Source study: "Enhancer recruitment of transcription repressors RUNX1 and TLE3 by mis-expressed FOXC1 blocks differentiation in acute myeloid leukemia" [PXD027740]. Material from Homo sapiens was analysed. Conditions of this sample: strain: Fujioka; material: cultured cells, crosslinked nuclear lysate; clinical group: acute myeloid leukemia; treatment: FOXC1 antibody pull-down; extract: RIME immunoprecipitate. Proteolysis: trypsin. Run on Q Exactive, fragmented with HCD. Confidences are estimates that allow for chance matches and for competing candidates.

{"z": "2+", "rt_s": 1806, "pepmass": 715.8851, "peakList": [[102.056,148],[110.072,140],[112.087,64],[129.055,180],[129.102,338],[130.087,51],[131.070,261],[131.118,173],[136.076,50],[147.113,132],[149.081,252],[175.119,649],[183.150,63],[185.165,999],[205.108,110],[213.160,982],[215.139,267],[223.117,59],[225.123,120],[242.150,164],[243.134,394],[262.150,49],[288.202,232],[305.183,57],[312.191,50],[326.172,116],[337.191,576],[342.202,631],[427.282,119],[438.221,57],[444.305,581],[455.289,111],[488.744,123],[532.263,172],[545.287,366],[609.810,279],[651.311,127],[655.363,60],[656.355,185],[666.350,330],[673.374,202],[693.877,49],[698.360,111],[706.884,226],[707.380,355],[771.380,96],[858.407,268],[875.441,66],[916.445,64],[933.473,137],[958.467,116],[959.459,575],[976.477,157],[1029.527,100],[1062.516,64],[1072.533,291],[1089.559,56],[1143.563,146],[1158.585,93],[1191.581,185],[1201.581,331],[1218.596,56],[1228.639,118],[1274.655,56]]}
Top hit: VLELTSDNDRLR - almost certain
Modifications: none
Formula: C59H103N19O22
Matched intensity: 68%
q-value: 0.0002
Protein match: CCAAT/enhancer-binding protein alpha (CEBPA, P49715)
Species: Homo sapiens
Residues whose order the peaks leave open: S6-D7, N8-D9
Assigned peaks:
y1 175.119
y2 288.202
y3 444.305
y5 673.374
y7 875.441
y7++ 438.221
y8 976.477
y8++ 488.744
y9 1089.559
y9++ 545.287
y10++ 609.810
y11++ 666.350
b2 213.160
b3 342.202
b4 455.289
b10 1143.563
y3-NH3 427.282
y5-H2O 655.363
y6-NH3 771.380
y7-NH3 858.407
y8-H2O 958.467
y8-NH3 959.459
y9-NH3 1072.533
y10-NH3 1201.581
a2 185.165
parent-H2O++ 706.884
internal-LT 215.139
internal-LE-H2O 225.123
internal-LE 243.134
Imm-E 102.056
Imm-R-NH3 112.087
parent-H2O++ 13C 707.380